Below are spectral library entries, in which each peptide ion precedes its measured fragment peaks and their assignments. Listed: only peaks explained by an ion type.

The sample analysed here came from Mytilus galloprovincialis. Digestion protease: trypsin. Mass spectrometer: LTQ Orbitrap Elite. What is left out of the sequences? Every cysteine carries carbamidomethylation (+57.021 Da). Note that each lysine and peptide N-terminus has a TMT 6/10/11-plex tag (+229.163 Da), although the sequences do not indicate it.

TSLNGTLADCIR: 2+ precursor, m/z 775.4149
	(133.043 7%) "Imm-C(cam)"
	(158.093 6%) "y(1)-17"
	(175.119 35%) "y(1)"
	(230.170 100%) "intact tag"
	(271.177 4%) "y(2)-17"
	(303.222 9%) "a(1)"
	(331.218 20%) "b(1)"
	(390.256 5%) "a(2)"
	(400.241 3%) "b(2)-18"
	(418.249 13%) "b(2)"
	(431.207 6%) "y(3)-17"
	(448.233 42%) "y(3)"
	(503.339 9%) "a(3)"
	(531.334 11%) "b(3)"
	(546.233 3%) "y(4)-17"
	(563.262 3%) "y(4)"
	(645.376 13%) "b(4)"
	(702.394 11%) "b(5)"
	(785.435 7%) "b(6)-18"
	(803.445 24%) "b(6)"
	(905.455 8%) "y(8)"
	(916.532 5%) "b(7)"
	(1002.462 6%) "y(9)-17"
	(1019.489 5%) "y(9)"
	(1085.570 4%) "b(9)-17"
	(1102.589 10%) "b(9)"
	(1132.579 7%) "y(10)"
	(1219.607 19%) "y(11)"
Confidence: 99%